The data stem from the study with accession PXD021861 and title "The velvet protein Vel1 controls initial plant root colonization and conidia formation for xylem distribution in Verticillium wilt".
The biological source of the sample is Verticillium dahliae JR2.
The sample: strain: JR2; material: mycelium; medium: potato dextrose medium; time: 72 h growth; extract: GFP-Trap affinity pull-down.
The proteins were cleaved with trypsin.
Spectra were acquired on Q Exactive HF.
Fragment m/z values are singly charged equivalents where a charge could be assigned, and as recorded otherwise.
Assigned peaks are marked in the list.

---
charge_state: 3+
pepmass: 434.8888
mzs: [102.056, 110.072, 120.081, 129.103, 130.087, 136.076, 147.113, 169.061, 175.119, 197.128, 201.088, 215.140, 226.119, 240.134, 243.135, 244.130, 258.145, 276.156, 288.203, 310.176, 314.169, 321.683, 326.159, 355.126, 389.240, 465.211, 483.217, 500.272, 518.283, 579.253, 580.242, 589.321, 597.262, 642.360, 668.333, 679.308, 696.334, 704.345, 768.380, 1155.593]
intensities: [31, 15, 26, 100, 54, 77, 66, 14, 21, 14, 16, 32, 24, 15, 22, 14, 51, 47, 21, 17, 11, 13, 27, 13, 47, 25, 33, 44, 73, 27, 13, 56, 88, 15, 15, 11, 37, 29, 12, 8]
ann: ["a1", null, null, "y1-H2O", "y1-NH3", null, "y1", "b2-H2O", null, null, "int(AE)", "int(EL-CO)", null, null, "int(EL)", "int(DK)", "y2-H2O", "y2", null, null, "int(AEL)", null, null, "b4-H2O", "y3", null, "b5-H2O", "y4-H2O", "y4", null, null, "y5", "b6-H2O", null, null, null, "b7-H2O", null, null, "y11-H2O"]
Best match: EGADKNVAELEK (90%)
Formula: C54H91N15O22
Calculated monoisotopic mass: 1301.6463 Da
Backbone bonds with an ion: 5 of 11
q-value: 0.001
Precursor neutral mass: 1301.645 Da